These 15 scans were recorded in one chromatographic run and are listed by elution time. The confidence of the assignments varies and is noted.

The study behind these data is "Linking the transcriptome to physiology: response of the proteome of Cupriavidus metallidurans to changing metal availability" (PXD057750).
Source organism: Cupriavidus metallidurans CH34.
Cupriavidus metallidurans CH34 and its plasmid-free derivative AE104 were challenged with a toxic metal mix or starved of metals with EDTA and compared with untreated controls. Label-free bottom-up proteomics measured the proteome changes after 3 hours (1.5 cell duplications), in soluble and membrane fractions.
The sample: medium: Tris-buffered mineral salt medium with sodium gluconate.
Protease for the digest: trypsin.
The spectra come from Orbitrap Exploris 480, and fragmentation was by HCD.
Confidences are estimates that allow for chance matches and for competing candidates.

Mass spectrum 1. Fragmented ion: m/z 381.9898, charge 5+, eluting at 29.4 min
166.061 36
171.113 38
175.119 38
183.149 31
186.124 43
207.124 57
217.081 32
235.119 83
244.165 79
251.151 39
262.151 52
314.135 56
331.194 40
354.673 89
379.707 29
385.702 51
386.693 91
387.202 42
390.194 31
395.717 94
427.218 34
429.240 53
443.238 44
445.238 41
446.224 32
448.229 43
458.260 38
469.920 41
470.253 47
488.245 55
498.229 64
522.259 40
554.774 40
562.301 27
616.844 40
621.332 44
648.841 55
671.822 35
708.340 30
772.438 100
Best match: PTDIHPHLSEAHT[-18.0106]PESR
Conf.: probable, 85%
Lower-ranked matches: anything else [outside chance, 15%]
Elemental formula: C82H124N26O27
Share of listed intensity explained: 31%
Observed mass: 1904.913 Da
Annotated peaks: 175.119 = y1 +R; 262.151 = y2 +S; 488.245 = y4 +PE; 708.340 = y6 +HT[-18.0106]; 354.673 = y6²⁺; 390.194 = y7²⁺ +A; 498.229 = y9²⁺ +SE; 554.774 = y10²⁺ +L; 671.822 = y12²⁺ +PH; 448.229 = y12³⁺; 314.135 = b3 +PTD; 427.218 = b4 +I; 171.113 = a2

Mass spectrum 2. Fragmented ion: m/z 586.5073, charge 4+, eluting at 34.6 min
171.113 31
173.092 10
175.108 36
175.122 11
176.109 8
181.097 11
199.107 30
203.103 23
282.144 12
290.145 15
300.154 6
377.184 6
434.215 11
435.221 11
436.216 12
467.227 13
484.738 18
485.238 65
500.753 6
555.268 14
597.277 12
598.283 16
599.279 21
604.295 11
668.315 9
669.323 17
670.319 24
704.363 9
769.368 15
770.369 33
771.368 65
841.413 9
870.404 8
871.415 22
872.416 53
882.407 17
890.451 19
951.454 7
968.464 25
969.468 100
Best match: TAN[+0.9840]GLM[+15.9949]ENC[+57.0215]QGTAHHVLSDDR
Conf.: uncertain, 55%
Lower-ranked matches: TANGLM[+15.9949]EN[+0.9840]C[+57.0215]QGTAHHVLSDDR [outside chance, 10%]; anything else [outside chance, 35%]
Observed mass: 2342.000 Da
Annotated peaks for the first candidate: 175.122 = y1 +R; 290.145 = y2 +D; 704.363 = y6; 841.413 = y7 +H; 604.295 = y11²⁺; 668.315 = y12²⁺ +Q; 173.092 = b2 +TA

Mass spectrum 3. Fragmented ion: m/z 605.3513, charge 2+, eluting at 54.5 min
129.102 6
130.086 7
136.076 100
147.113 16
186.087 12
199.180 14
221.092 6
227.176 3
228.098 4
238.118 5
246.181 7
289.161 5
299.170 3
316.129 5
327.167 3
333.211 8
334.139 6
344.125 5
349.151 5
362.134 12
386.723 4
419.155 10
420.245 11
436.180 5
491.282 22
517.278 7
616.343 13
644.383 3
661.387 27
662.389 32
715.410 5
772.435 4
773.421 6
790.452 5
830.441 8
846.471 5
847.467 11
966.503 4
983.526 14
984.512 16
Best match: ILGQT[-18.0106]VVVENR
Conf.: uncertain, 40%
Lower-ranked matches: anything else [uncertain, 60%]
Observed mass: 1208.688 Da
Annotated peaks: 289.161 = y2 +NR; 517.278 = y4 +VE; 616.343 = y5 +V; 715.410 = y6 +V; 983.526 = y9 +GQT[-18.0106]; 227.176 = b2 +IL; 966.503 = y9-NH3; 199.180 = a2

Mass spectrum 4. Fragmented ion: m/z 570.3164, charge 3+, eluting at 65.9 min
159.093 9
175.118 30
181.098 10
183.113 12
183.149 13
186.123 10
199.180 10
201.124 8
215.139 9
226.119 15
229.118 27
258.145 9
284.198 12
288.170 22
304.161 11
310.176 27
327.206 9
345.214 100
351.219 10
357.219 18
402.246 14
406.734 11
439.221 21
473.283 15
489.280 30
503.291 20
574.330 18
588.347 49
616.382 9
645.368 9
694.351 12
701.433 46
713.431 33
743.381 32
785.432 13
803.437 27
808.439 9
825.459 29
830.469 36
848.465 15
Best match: [+57.0215]-GKPGPEALVGTATAGGLR
Conf.: outside chance, 15%
Lower-ranked matches: GK[+57.0215]PGPEALVGTATAGGLR [outside chance, 15%]; anything else [favoured, 70%]
Observed mass: 1707.927 Da
Annotated peaks for the first candidate: 175.118 = y1 +R; 402.246 = y4 +GGL; 473.283 = y5 +A; 574.330 = y6 +T; 645.368 = y7 +A; 803.437 = y9 +GT; 694.351 = b7; 785.432 = y9-H2O; 226.119 = b2-NH3

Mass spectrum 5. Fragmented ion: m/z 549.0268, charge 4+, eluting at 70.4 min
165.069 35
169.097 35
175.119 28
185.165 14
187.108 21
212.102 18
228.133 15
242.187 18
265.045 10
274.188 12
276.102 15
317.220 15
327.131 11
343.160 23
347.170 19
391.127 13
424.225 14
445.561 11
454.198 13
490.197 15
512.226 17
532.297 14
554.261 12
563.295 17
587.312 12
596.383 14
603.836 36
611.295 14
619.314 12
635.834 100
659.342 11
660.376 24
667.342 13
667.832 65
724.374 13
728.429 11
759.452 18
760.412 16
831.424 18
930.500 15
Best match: M[+15.9949]QDVQLKPGGYHVM[+31.9898]LMGLK
Conf.: outside chance, 30%
Lower-ranked matches: M[+15.9949]QDVQLKPGGYHVMLM[+31.9898]GLK [outside chance, 10%]; anything else [uncertain, 60%]
Observed mass: 2192.078 Da
Annotated peaks for the first candidate: 317.220 = y3 +GLK; 724.374 = y6 +M[+31.9898]LM; 619.314 = y11²⁺; 667.832 = y12²⁺ +P; 445.561 = y12³⁺; 276.102 = b2 +M[+15.9949]Q; 391.127 = b3 +D; 490.197 = b4 +V; 242.187 = y2-H2O; 212.102 = b2-CH4SO; 327.131 = b3-CH4SO; 554.261 = b5-CH4SO; 667.342 = b6-CH4SO

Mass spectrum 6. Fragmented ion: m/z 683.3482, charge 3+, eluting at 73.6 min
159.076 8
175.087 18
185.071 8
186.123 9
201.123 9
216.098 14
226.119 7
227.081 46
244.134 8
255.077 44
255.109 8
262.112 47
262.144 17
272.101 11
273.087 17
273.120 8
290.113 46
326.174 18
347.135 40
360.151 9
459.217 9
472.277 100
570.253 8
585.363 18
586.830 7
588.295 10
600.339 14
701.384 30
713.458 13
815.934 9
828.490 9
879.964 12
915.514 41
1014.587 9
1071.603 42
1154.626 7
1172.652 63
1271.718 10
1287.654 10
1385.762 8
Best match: SW[+15.9949]GASGTNVTGVSDKLPLDK
Conf.: favoured, 75%
Lower-ranked matches: anything else [outside chance, 25%]
Observed mass: 2047.023 Da
Annotated peaks: 472.277 = y4; 585.363 = y5 +L; 713.458 = y6 +K; 828.490 = y7 +D; 915.514 = y8 +S; 1014.587 = y9 +V; 1071.603 = y10 +G; 1172.652 = y11 +T; 586.830 = y11²⁺; 1271.718 = y12 +V; 1385.762 = y13 +N; 815.934 = y16²⁺ +SGT; 879.964 = y18²⁺ +GA; 290.113 = b2 +SW[+15.9949]; 347.135 = b3 +G; 272.101 = b2-H2O; 159.076 = int. AS; 201.123 = int. VT; 216.098 = int. TN; 255.109 = int. GTN-H2O; 273.120 = int. GTN; 360.151 = int. SGTN

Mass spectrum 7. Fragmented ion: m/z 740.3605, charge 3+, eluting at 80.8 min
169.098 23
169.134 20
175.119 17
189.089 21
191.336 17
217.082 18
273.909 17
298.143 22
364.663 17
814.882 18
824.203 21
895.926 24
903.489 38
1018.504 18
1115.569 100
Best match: VSELYDM[+15.9949]IHPN[+0.9840]ANETLTVR
Conf.: favoured, 80%
Lower-ranked matches: anything else [outside chance, 20%]
Observed mass: 2218.060 Da
Annotated peaks: 175.119 = y1 +R; 903.489 = y8; 1115.569 = y10 +PN[+0.9840]; 895.926 = y15²⁺; 169.098 = b2-H2O; 298.143 = b3-H2O; 189.089 = int. SE-CO; 217.082 = int. SE

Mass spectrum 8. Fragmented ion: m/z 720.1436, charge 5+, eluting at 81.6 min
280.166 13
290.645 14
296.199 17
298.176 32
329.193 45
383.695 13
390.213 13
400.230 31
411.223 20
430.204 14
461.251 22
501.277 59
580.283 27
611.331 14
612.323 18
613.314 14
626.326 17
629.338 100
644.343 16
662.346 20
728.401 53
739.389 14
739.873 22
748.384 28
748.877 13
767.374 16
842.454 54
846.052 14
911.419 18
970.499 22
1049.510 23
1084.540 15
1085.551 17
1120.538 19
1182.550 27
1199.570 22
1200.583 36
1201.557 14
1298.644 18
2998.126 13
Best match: GKEQHVSVPVSHFDEDKFESGHAFD[-18.0106]GSSIAGWK
Conf.: outside chance, 15%
Lower-ranked matches: GKEQHVSVPVSHFDEDKFESGHAFDGSS[-18.0106]IAGWK [outside chance, 10%]; GKEQHVSVPVSHFDEDKFESGHAFDGS[-18.0106]SIAGWK [outside chance, 10%]; anything else [favoured, 65%]
Observed mass: 3595.682 Da
Annotated peaks for the first candidate: 390.213 = y3 +GWK; 461.251 = y4 +A; 1049.510 = y10; 1120.538 = y11 +A; 846.052 = y23³⁺; 911.419 = y25³⁺ +PV; 580.283 = b5; 290.645 = b5²⁺; 383.695 = b7²⁺ +VS; 644.343 = y6-NH3; 1199.570 = precursor³⁺; 296.199 = int. VPV

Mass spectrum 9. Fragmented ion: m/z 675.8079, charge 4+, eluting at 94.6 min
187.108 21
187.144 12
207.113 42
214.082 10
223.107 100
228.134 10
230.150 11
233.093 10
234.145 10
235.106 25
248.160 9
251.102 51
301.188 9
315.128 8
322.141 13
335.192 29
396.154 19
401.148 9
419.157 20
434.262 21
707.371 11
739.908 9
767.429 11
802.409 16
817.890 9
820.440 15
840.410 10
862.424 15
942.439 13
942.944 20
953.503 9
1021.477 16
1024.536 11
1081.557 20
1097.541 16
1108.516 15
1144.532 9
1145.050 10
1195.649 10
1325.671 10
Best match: YSYASSGTC[+57.0215]GFGHMLGEQFK[+58.0055]VSTK
Conf.: favoured, 75%
Lower-ranked matches: anything else [outside chance, 25%]
Observed mass: 2699.202 Da
Annotated peaks: 248.160 = y2 +TK; 335.192 = y3 +S; 434.262 = y4 +V; 767.429 = y6 +FK[+58.0055]; 1024.536 = y8 +EQ; 1081.557 = y9 +G; 1325.671 = y11 +ML; 862.424 = y15²⁺; 942.439 = y16²⁺ +C[+57.0215]; 1021.477 = y18²⁺ +GT; 1108.516 = y20²⁺ +SS; 251.102 = b2 +YS; 230.150 = y2-H2O; 233.093 = b2-H2O; 396.154 = b3-H2O; 223.107 = a2; 187.108 = int. VS; 207.113 = int. YA-CO; 235.106 = int. YA; 315.128 = int. GEQ; 322.141 = int. SYA; 942.944 = y16²⁺ isotope

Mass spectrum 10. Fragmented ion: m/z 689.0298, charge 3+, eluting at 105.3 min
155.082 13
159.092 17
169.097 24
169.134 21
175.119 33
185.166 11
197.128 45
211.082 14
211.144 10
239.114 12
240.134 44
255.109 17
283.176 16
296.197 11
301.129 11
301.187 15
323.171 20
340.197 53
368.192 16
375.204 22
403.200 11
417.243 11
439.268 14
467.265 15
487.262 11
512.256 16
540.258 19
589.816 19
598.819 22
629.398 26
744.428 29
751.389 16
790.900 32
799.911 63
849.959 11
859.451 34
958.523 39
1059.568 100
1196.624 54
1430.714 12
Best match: GNT[-18.0106]LVPAAYHTVDDVILER
Conf.: favoured, 80%
Lower-ranked matches: anything else [outside chance, 20%]
Observed mass: 2064.068 Da
Annotated peaks: 175.119 = y1 +R; 417.243 = y3 +LE; 629.398 = y5 +VI; 744.428 = y6 +D; 859.451 = y7 +D; 958.523 = y8 +V; 1059.568 = y9 +T; 1196.624 = y10 +H; 598.819 = y10²⁺; 1430.714 = y12 +AY; 751.389 = y13²⁺ +A; 799.911 = y14²⁺ +P; 255.109 = b3 +GNT[-18.0106]; 368.192 = b4 +L; 467.265 = b5 +V; 589.816 = y10-H2O²⁺; 790.900 = y14-H2O²⁺; 340.197 = a4; 439.268 = a5; 169.097 = int. PA; 169.134 = int. T[-18.0106]L-CO; 197.128 = int. T[-18.0106]L; 239.114 = int. HT; 240.134 = int. PAA; 296.197 = int. T[-18.0106]LV; 301.129 = int. YH; 403.200 = int. PAAY; 540.258 = int. PAAYH

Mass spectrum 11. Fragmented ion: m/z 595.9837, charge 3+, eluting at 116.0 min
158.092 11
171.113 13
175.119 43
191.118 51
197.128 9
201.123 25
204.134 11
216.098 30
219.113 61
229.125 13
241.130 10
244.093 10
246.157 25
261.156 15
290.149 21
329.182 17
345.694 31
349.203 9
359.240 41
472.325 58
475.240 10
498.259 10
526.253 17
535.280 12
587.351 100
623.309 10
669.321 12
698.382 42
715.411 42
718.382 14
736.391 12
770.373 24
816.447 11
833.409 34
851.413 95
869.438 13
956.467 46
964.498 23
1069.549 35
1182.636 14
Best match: FAAVSQLLSVTH[+57.0215]NWR
Conf.: probable, 90%
Elemental formula: C81H124N24O22
Share of listed intensity explained: 41%
Observed mass: 1784.929 Da
Annotated peaks: 175.119 = y1 +R; 475.240 = y3 +NW; 669.321 = y4 +H[+57.0215]; 770.373 = y5 +T; 869.438 = y6 +V; 956.467 = y7 +S; 1069.549 = y8 +L; 535.280 = y8²⁺; 1182.636 = y9 +L; 219.113 = b2 +FA; 290.149 = b3 +A; 158.092 = y1-NH3; 191.118 = a2; 171.113 = int. AV; 201.123 = int. LS; 216.098 = int. SQ; 329.182 = int. SQL

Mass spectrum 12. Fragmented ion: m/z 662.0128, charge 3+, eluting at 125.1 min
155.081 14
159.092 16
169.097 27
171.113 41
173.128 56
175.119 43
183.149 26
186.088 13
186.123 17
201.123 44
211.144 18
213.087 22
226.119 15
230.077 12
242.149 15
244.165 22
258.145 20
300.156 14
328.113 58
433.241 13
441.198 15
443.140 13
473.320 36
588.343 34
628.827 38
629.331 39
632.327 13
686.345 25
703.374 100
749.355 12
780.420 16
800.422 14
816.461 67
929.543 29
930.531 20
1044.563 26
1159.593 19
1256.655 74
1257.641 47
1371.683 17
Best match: LSIGLEDPDDLIDDLK[+57.0215]R
Conf.: favoured, 75%
Lower-ranked matches: anything else [outside chance, 25%]
Observed mass: 1983.017 Da
Annotated peaks: 175.119 = y1 +R; 473.320 = y3 +LK[+57.0215]; 588.343 = y4 +D; 703.374 = y5 +D; 816.461 = y6 +I; 929.543 = y7 +L; 1044.563 = y8 +D; 1159.593 = y9 +D; 1256.655 = y10 +P; 628.827 = y10²⁺; 1371.683 = y11 +D; 686.345 = y11²⁺; 201.123 = b2 +LS; 173.128 = a2; 171.113 = int. IG; 213.087 = int. DP; 258.145 = int. SIG; 300.156 = int. GLE; 328.113 = int. DPD; 441.198 = int. PDDL; 443.140 = int. DPDD; 629.331 = y10²⁺ isotope

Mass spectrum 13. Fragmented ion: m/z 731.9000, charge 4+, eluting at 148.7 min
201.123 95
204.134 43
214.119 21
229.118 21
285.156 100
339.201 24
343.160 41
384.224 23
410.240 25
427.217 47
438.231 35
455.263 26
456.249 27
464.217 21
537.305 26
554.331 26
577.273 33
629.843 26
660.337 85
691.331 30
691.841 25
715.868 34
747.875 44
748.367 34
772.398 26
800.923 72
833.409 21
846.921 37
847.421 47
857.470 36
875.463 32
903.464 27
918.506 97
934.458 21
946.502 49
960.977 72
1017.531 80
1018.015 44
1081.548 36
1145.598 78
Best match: GNLVAVITN[+0.9840]GTAVLGLGDIGAAASKPVMEGK
Conf.: probable, 90%
Elemental formula: C127H218N34O42S
Share of listed intensity explained: 63%
Observed mass: 2923.571 Da
Annotated peaks: 204.134 = y2 +GK; 464.217 = y4 +ME; 660.337 = y6 +PV; 875.463 = y8 +SK; 438.231 = y8²⁺; 946.502 = y9 +A; 1017.531 = y10 +A; 1145.598 = y12 +GA; 629.843 = y13²⁺ +I; 715.868 = y15²⁺ +GD; 800.923 = y17²⁺ +GL; 857.470 = y18²⁺ +L; 918.506 = y29³⁺; 285.156 = b3 +GNL; 384.224 = b4 +V; 455.263 = b5 +A; 554.331 = b6 +V; 537.305 = b6-NH3; 201.123 = int. DI-CO; 214.119 = int. AAA; 229.118 = int. DI; 343.160 = int. GLGD

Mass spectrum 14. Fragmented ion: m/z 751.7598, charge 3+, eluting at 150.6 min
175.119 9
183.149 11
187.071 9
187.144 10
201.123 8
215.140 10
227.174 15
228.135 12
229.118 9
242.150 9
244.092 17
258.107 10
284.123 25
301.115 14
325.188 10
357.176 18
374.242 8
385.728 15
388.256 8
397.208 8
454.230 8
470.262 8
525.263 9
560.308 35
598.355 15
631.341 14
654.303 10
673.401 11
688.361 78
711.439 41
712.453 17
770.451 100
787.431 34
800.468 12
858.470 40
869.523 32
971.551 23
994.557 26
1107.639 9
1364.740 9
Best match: ILFLQGGAIGEN[+0.9840]GIVPLNLASR
Conf.: favoured, 70%
Lower-ranked matches: anything else [outside chance, 30%]
Observed mass: 2252.258 Da
Annotated peaks: 175.119 = y1 +R; 560.308 = y5; 673.401 = y6 +L; 770.451 = y7 +P; 385.728 = y7²⁺; 869.523 = y8 +V; 227.174 = b2 +IL; 374.242 = b3 +F; 800.468 = b8; 598.355 = b5-NH3; 242.150 = int. GAI; 325.188 = int. PLN

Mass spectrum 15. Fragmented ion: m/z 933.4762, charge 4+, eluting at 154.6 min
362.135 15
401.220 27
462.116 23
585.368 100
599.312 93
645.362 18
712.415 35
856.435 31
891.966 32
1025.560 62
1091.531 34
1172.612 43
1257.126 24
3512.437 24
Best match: GSAK[+57.0215]LALEGDKGELGEVAIM[+15.9949]NLADALDTYIPTPER
Conf.: outside chance, 15%
Lower-ranked matches: GSAKLALEGDK[+57.0215]GELGEVAIM[+15.9949]NLADALDTYIPTPER [outside chance, 15%]; anything else [favoured, 70%]
Observed mass: 3729.876 Da
Annotated peaks for the first candidate: 599.312 = y5; 1091.531 = y9; 1172.612 = y32³⁺; 401.220 = b4; 856.435 = b17²⁺; 891.966 = b18²⁺ +A